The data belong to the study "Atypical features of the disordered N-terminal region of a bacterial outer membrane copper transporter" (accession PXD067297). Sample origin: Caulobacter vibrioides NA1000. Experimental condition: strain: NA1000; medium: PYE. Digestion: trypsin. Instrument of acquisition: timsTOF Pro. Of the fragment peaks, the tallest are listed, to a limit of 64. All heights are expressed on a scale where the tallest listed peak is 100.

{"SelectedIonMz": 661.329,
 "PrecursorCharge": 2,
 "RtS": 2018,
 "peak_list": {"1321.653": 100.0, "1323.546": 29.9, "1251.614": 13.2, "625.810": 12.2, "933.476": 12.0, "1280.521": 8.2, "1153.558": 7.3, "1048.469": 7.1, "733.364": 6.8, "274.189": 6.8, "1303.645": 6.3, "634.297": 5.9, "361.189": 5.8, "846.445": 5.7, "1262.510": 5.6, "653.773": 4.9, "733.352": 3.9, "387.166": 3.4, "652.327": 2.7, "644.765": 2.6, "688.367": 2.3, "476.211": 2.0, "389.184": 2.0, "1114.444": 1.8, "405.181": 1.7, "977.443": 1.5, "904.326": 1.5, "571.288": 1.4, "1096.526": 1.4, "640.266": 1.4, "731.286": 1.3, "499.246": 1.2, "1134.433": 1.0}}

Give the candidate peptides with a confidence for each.
APGYSLVNMDVR, 99%

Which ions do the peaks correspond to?
274.189 [y2] | 389.184 [b4] | 476.211 [b5] | 571.288 [b6-H2O] | 625.810 [y11(2+)] | 634.297 [y5] | 652.327 [p-H2O(2+)] | 688.367 [b7] | 733.364 [y6] | 846.445 [y7] | 933.476 [y8] | 1048.469 [b10] | 1096.526 [y9] | 1153.558 [y10] | 1321.653 [p]

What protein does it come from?
TonB-dependent receptor (CCNA_00210, A0A0H3C4Q2), residues 737 to 748.

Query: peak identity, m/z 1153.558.
The ion y10 gives the peak at m/z 1153.558; it corresponds to the last 10 residues (GYSLVNMDVR), charge 1+.

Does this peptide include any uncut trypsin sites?
No missed cleavages.